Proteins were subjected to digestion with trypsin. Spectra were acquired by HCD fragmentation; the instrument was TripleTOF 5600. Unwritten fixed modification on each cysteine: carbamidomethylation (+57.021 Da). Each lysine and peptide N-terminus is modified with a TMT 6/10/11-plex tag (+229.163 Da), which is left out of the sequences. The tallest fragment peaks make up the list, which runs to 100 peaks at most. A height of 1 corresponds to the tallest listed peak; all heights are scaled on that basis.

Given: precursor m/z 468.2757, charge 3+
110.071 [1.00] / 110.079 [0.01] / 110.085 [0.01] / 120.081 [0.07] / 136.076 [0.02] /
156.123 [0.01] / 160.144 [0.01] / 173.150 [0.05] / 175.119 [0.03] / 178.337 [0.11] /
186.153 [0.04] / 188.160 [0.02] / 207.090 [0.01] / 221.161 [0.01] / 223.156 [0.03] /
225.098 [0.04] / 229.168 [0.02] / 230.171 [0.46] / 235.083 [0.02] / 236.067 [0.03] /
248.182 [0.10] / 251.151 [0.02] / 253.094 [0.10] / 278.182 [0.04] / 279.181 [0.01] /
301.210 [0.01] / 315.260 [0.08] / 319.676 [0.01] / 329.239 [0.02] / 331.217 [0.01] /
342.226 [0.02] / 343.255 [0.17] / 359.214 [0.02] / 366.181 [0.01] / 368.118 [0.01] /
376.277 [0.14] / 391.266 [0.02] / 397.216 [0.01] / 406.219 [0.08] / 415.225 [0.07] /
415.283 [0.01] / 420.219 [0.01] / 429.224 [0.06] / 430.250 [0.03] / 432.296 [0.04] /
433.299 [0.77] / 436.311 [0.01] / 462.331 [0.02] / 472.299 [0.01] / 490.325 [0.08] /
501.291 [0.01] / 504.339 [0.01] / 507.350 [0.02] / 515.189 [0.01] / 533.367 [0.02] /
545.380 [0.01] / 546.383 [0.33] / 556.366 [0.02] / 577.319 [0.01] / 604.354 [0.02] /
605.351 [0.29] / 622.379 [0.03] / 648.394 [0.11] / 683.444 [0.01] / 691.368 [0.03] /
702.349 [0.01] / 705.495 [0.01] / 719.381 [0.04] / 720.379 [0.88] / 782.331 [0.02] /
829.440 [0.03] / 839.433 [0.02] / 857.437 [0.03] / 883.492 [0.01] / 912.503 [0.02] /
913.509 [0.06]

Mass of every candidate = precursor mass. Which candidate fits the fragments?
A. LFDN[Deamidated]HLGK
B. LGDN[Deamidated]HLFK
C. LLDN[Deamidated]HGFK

A
How many b and y ions match? 11 for A, 2 for B and 3 for C.

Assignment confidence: secure
Ion assignments: H immonium 110.07 | F immonium 120.08 | internal HL-CO 223.16 | internal N[Deamidated]H-CO 225.10 | tag ion 230.17 | internal HL 251.15 | internal N[Deamidated]H 253.09 | a1 315.26 | y4++ 342.23 | b1 343.26 | internal N[Deamidated]HL 366.18 | internal DN[Deamidated]H 368.12 | y1 376.28 | b5-H2O++ 420.22 | b5++ 429.22 | y2 433.30 | a2 462.33 | b2 490.33 | internal FDN[Deamidated]H 515.19 | y3 546.38 | b3 605.35 | y4 683.44 | b4 720.38 | a5 829.44 | b5-H2O 839.43 | b5 857.44